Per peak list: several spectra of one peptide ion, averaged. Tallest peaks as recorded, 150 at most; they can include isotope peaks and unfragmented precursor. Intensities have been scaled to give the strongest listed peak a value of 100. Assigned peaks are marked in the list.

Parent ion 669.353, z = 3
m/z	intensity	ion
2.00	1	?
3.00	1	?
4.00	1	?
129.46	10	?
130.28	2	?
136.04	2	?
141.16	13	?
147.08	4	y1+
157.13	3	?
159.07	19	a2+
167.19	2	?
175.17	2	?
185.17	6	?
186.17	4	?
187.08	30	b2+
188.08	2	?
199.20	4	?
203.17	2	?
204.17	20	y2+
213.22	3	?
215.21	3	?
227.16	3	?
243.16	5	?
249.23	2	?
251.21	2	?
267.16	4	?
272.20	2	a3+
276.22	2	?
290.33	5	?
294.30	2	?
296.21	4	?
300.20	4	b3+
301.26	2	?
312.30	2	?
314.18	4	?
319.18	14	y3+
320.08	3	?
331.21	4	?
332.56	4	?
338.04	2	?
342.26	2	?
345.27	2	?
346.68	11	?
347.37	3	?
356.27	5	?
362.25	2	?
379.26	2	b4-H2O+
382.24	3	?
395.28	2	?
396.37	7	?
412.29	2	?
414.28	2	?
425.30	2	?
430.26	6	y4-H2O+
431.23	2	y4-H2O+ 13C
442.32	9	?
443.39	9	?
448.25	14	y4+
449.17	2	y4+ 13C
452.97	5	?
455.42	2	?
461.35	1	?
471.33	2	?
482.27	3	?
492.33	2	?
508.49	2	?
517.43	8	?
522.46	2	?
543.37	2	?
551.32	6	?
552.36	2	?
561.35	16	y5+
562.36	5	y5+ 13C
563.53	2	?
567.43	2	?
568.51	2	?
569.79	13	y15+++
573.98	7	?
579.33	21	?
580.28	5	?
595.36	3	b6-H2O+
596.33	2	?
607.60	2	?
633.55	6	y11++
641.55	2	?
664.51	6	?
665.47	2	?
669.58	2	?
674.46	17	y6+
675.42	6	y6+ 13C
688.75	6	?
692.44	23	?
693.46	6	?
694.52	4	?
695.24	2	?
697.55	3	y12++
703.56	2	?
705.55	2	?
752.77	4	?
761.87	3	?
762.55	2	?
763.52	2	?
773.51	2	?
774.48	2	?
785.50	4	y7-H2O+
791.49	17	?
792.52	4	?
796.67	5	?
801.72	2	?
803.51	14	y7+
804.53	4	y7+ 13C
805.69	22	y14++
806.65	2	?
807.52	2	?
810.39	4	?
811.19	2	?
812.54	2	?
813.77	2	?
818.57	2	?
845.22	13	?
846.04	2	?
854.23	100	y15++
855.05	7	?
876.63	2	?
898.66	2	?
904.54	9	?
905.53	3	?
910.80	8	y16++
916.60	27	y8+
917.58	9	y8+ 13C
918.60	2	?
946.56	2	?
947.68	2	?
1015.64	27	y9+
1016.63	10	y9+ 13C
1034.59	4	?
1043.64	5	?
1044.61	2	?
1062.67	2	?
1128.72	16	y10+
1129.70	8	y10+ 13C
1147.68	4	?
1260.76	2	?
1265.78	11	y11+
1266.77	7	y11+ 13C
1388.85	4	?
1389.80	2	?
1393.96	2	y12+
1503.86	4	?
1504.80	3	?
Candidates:
- GEIPSEQHLVLELLEDGK: confident, 99%
Mods: none | Elemental formula: C88H144N22O31 | Share of listed intensity explained: 51% | Bond coverage: 15 of 17 | Order not fixed by the main ion series: G1-E2, S5-E6

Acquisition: The sample derives from Zea mays. The fragments were produced by HCD. Fragment masses are of low resolution, good to about 0.5 m/z.